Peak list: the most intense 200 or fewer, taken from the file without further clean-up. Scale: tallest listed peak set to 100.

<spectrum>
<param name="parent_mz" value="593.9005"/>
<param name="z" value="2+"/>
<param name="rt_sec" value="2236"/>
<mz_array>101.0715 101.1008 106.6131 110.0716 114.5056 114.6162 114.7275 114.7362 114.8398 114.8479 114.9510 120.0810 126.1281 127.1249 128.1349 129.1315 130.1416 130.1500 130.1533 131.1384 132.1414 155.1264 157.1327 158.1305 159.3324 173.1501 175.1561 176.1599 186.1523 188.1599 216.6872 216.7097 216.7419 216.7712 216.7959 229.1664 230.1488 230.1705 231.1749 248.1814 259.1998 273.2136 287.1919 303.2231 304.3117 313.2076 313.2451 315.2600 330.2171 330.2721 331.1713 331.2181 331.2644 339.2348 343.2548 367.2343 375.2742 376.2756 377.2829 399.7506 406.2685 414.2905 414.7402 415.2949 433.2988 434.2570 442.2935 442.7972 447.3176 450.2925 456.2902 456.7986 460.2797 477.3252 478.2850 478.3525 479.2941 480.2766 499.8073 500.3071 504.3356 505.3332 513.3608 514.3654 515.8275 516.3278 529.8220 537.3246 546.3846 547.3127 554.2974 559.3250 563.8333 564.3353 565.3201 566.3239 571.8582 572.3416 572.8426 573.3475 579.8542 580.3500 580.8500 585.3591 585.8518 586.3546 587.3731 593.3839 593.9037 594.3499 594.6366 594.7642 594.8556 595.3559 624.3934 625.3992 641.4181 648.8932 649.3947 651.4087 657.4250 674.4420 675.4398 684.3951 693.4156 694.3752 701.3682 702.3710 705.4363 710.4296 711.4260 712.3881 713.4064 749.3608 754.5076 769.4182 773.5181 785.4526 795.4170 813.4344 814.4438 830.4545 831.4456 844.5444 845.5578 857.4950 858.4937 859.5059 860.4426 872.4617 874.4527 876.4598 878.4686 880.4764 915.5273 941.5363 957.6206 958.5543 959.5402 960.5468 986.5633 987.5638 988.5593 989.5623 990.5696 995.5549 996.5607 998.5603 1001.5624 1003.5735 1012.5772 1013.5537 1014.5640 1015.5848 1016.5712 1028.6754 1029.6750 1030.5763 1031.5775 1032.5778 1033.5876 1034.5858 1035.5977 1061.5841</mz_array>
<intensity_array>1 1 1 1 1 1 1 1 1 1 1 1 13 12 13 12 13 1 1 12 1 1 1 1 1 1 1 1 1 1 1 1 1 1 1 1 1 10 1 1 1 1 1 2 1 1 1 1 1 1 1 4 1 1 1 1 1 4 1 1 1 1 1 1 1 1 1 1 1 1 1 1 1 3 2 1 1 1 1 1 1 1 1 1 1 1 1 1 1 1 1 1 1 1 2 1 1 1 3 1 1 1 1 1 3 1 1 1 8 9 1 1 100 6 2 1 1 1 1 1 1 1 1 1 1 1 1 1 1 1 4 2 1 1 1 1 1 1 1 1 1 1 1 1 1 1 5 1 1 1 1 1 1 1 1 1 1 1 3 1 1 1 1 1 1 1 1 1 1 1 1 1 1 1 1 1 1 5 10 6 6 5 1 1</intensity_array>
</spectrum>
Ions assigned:
y1 +K[TMT6plex] 376.2756
y2 +G 433.2988
y3 +I 546.3846
y4 +Q 674.4420
y5 +V 773.5181
y6 +A 844.5444
b1 +[TMT6plex]-L 343.2548
b2 +A 414.2905
b3 +V 513.3608
b4 +Q 641.4181
b5 +I 754.5076
y4-NH3 657.4250
b4-NH3 624.3934
a1 315.2600
precursor^2+ 593.9037
imm Q 101.0715
whole tag 230.1705
reporter ion 126.1281
reporter ion 127.1249
reporter ion 128.1349
reporter ion 129.1315
reporter ion 130.1416
reporter ion 131.1384
reporter ion 13C 132.1414
whole tag 13C 231.1749
y1 13C 377.2829
b2 13C 415.2949
b3 13C 514.3654
b4-NH3 13C 625.3992
y4 13C 675.4398
Ranking: {"[TMT6plex]-LAVQIGK[TMT6plex]": "90%"}
PTMs: a TMT 6/10/11-plex tag on the N-terminus and a TMT 6/10/11-plex tag on K7
Elemental formula: C49[13C]8H101N11[15N]2O13
Theoretical neutral mass: 1185.7851 Da
Error: +1.1 ppm
Bond coverage: 6 of 6
Precursor neutral mass: 1185.786 Da
Order taken from the database: none

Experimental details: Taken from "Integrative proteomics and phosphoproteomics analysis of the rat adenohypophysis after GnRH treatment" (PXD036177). The sample originates from Rattus norvegicus. Recorded for this sample: material: adenohypophysis; multiplexed conditions: negative control and GnRH (gonadorelin) treated. Digestion was done with trypsin. Measured on Q Exactive HF (HCD).